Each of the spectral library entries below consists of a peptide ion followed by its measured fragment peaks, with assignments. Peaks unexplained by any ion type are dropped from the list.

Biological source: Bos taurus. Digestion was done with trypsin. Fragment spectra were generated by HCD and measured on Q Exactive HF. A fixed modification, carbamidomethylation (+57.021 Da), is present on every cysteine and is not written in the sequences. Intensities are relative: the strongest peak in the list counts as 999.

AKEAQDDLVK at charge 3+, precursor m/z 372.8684
129.102 | 953 (y1-H2O)
130.086 | 360 (y1-NH3)
147.113 | 999 (y1)
183.114 | 144 (b2-NH3)
200.139 | 297 (b2)
228.173 | 85 (y2-H2O)
246.182 | 550 (y2)
311.173 | 234 (b3-H2O)
329.182 | 323 (b3)
344.147 | 234 (DDL internal)
359.267 | 216 (y3)
400.221 | 156 (b4)
474.291 | 265 (y4)
589.319 | 320 (y5)
700.348 | 173 (y6-NH3)
758.342 | 92 (b7)
Est. probability: 99%

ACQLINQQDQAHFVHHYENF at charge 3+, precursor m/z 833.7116
110.071 | 466 (Imm-H)
120.080 | 212 (Imm-F)
204.080 | 374 (a2)
232.075 | 910 (b2)
280.129 | 217 (y2)
360.133 | 999 (b3)
473.217 | 520 (b4)
709.289 | 501 (y5)
846.359 | 333 (y6)
945.419 | 215 (y7)
957.419 | 504 (y15^2)
1005.459 | 186 (y16-NH3^2)
1013.978 | 367 (y16^2)
1092.501 | 218 (y8)
1229.556 | 198 (y9)
1300.594 | 211 (y10)
1543.692 | 222 (y12)
Est. probability: 99%

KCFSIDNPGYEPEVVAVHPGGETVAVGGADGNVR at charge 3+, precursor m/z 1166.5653
110.071 | 177 (Imm-H)
175.119 | 71 (y1)
227.103 | 66 (EP internal)
289.133 | 63 (b2)
326.169 | 48 (PEV internal)
445.250 | 241 (y4)
496.278 | 45 (PEVVA internal)
636.317 | 71 (b5)
728.361 | 106 (y16^2)
745.351 | 130 (y8)
751.341 | 181 (b6)
769.345 | 63 (b13^2)
787.892 | 95 (y17-H2O^2)
796.885 | 132 (y17^2)
818.880 | 57 (b14^2)
844.430 | 57 (y9)
848.365 | 83 (b7-NH3)
865.390 | 182 (b7)
881.948 | 71 (y19^2)
903.934 | 50 (b16^2)
915.458 | 101 (y10)
931.471 | 77 (y20^2)
1021.982 | 70 (b18^2)
1094.061 | 194 (y23^2)
1115.577 | 88 (y12)
1160.567 | 54 (prec-H2O^3)
1182.536 | 96 (b10)
1240.112 | 45 (y25^2)
1268.620 | 68 (y26^2)
1311.566 | 184 (b11)
1317.162 | 337 (y27^2)
1358.656 | 97 (y15)
1374.181 | 110 (y28^2)
1431.698 | 103 (y29^2)
1455.715 | 999 (y16)
1531.751 | 45 (y31^2)
1592.774 | 230 (y17)
1691.858 | 56 (y18)
1762.896 | 70 (y19)
1905.911 | 117 (b17)
2042.979 | 49 (b18)
Est. probability: 99%

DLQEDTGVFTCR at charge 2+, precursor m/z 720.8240
120.080 | 119 (Imm-F)
175.119 | 426 (y1)
201.123 | 999 (a2)
229.119 | 301 (b2)
335.145 | 93 (y2)
357.171 | 105 (b3)
436.198 | 238 (y3)
583.262 | 438 (y4)
682.333 | 89 (y5)
739.350 | 314 (y6)
840.401 | 379 (y7)
955.425 | 459 (y8)
1066.468 | 97 (y9-H2O)
1084.467 | 526 (y9)
1195.511 | 115 (y10-NH3)
1212.544 | 137 (y10)
Est. probability: 99%